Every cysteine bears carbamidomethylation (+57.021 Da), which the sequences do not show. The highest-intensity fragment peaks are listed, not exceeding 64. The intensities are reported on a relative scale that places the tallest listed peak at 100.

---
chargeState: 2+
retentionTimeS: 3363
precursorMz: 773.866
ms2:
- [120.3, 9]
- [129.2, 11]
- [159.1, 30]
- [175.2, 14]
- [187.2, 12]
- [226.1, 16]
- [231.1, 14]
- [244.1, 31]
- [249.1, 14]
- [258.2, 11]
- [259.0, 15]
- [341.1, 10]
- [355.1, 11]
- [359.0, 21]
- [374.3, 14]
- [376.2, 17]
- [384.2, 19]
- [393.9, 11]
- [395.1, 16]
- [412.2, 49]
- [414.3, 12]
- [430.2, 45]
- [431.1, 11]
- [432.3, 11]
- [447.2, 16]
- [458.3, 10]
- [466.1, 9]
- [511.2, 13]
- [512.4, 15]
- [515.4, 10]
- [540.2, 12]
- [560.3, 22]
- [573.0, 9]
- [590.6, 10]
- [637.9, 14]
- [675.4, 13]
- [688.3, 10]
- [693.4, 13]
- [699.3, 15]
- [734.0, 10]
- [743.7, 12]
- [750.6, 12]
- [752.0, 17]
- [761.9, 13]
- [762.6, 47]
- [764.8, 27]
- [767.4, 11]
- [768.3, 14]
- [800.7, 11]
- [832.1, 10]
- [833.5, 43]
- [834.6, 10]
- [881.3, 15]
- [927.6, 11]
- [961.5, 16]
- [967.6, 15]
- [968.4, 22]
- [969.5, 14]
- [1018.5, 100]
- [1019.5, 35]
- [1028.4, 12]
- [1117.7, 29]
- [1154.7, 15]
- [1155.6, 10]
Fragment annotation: 376.2 (y4), 447.2 (y5 +A), 560.3 (y6 +L), 675.4 (y7 +D), 762.6 (y8 +S), 833.5 (y9 +A), 961.5 (y10 +Q), 1018.5 (y11 +G), 1117.7 (y12 +V), 244.1 (b2 +EN), 430.2 (b3 +W), 226.1 (b2-H2O), 412.2 (b3-H2O), 511.2 (b4-H2O), 767.4 (b7-H2O), 768.3 (b7-NH3), 764.8 (p-H2O 2+), 159.1 (immonium W), 431.1 (b3 iso1), 834.6 (y9 iso1), 1019.5 (y11 iso1)
Call: ENWVGQASDLAGSRG
Estimated probability: 99%
Modifications: none
Elemental formula: C64H99N21O24
Bond coverage: 10 of 14
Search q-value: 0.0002
Neutral mass: 1545.717 Da

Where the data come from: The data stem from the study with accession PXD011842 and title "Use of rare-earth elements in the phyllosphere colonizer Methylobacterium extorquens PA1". organism=Methylorubrum extorquens PA1. Sample details: strain: PA1; material: bacterial cells; setting: in planta (Arabidopsis thaliana phyllosphere). Digest: trypsin. Acquired on Orbitrap Fusion with HCD. Fragments were measured at unit resolution, so match them within 0.5 m/z.